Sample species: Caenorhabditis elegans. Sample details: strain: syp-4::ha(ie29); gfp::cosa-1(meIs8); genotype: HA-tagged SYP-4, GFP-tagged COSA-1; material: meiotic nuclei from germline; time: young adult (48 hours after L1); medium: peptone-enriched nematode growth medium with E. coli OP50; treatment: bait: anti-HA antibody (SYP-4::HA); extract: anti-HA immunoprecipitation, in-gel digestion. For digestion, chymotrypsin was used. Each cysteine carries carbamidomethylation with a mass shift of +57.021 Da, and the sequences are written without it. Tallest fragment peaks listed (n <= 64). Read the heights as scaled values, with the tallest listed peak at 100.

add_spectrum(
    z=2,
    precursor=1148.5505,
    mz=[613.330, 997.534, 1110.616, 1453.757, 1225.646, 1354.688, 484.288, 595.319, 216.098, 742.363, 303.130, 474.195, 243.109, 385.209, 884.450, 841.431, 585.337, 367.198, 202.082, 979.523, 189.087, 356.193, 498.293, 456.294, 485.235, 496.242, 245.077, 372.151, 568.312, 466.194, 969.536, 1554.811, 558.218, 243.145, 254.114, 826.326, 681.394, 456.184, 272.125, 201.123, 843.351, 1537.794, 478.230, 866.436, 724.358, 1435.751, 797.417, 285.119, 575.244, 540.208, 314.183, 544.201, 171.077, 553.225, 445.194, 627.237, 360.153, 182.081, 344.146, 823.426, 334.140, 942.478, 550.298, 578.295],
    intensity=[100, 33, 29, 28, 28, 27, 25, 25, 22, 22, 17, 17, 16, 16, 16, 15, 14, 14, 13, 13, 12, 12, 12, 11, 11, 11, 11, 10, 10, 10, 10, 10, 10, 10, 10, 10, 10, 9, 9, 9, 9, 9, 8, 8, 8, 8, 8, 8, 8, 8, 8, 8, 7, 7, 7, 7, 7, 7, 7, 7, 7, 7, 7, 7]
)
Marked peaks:
171.077  int. TS-H2O
182.081  y1
189.087  int. TS
201.123  int. SI
202.082  int. NS
216.098  int. NT
243.109  int. NAG
243.145  b2
245.077  int. DE
254.114  int. PSS-H2O
272.125  int. PSS
285.119  int. SNT-H2O
303.130  int. SNT
314.183  b3
344.146  int. DEV
356.193  int. NAGL
360.153  int. TGNS
385.209  int. PSSI
445.194  int. DEVT
456.294  a5
466.194  y4-H2O
484.288  b5
498.293  int. PSSII
553.225  y5-H2O
585.337  a6
595.319  b6-H2O
613.330  b6
797.417  b8
826.326  y8-NH3
843.351  y8
866.436  b9-H2O
884.450  b9
969.536  a10
979.523  b10-H2O
997.534  b10
1110.616  b11
1225.646  b12
1354.688  b13
1435.751  b14-H2O
1453.757  b14
1554.811  b15
Shortlist:
#1 KNAGLEPSSIIDEVTGNSNTSY 99%
Calculated monoisotopic mass: 2295.0866 Da
Matched intensity: 74%
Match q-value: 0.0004